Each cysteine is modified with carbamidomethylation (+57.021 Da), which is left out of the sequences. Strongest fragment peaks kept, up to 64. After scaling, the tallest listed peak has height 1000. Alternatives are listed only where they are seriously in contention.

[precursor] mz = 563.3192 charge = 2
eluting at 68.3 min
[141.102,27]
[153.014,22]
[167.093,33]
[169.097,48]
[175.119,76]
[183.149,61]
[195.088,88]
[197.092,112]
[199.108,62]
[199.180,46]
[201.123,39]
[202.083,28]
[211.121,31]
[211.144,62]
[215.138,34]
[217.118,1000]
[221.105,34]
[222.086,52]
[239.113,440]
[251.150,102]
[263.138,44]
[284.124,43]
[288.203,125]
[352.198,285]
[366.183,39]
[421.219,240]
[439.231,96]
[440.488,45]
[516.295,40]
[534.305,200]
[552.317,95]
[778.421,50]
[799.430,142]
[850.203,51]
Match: THLSLPLFPT
Chance of being right: 99%
Other possibilities: none in contention
PTMs: none; Calculated mass: 1124.6230 Da; Precursor error: +0.8 ppm; Explained intensity: 71%; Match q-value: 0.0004; From protein: 5-methyltetrahydropteroyltriglutamate--homocysteine S-methyltransferase (MMYC01_210175, A0A175VRB1); Species: Madurella mycetomatis; Measured neutral mass: 1124.624 Da; Order not fixed by the main ion series: T1-H2, P6-F8, P9-T10
Annotation: {"217.118": "y2", "239.113": "b2", "352.198": "b3", "439.231": "b4", "552.317": "b5", "199.108": "y2-H2O", "221.105": "b2-H2O", "421.219": "b4-H2O", "534.305": "b5-H2O", "211.121": "a2", "183.149": "internal-LP-CO", "201.123": "internal-LS", "211.144": "internal-LP", "251.150": "internal-HL"}

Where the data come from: Taxon: Madurella mycetomatis. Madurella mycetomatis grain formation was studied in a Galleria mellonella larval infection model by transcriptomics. Sample conditions: strain: MM55; material: mycelia; treatment: iron limitation; time: 7 days; medium: iron-deplete yeast nitrogen base with glucose and glutamine, pH 6.5; extract: SDS lysate, FASP tryptic digest. Enzyme used for proteolysis: trypsin. How were the spectra acquired? On Q Exactive, using HCD.